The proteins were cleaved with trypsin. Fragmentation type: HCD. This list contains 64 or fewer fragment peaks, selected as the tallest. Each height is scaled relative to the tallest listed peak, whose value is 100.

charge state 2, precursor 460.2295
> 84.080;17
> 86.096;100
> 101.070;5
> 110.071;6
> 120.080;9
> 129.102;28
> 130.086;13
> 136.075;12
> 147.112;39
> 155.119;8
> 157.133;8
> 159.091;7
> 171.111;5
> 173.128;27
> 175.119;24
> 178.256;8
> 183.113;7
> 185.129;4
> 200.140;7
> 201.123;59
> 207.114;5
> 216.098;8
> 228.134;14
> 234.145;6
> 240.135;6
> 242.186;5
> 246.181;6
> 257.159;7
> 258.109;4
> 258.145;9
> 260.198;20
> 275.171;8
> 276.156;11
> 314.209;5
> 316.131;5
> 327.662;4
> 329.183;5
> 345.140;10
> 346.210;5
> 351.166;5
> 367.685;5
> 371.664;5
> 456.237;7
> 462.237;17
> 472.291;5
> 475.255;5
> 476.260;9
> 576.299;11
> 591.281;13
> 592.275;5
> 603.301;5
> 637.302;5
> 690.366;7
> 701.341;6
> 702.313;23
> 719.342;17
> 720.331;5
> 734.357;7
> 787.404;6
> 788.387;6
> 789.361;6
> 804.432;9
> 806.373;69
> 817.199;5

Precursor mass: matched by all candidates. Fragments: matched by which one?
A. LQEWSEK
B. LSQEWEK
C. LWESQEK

Option B, LSQEWEK. Matched b and y ions by option: 3 for A, 8 for B and 3 for C.

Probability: 0.99
Peaks accounted for:
84.080 → imm. K-NH3
86.096 → imm. L/I
101.070 → imm. Q
129.102 → y1-H2O
130.086 → y1-NH3
147.112 → y1
159.091 → imm. W
173.128 → a2
183.113 → b2-H2O
201.123 → b2
216.098 → internal SQ
258.109 → internal QE
258.145 → y2-H2O
276.156 → y2
316.131 → internal EW
329.183 → b3
345.140 → internal SQE
351.166 → y5-H2O++
462.237 → y3
591.281 → y4
702.313 → y5-NH3
719.342 → y5
806.373 → y6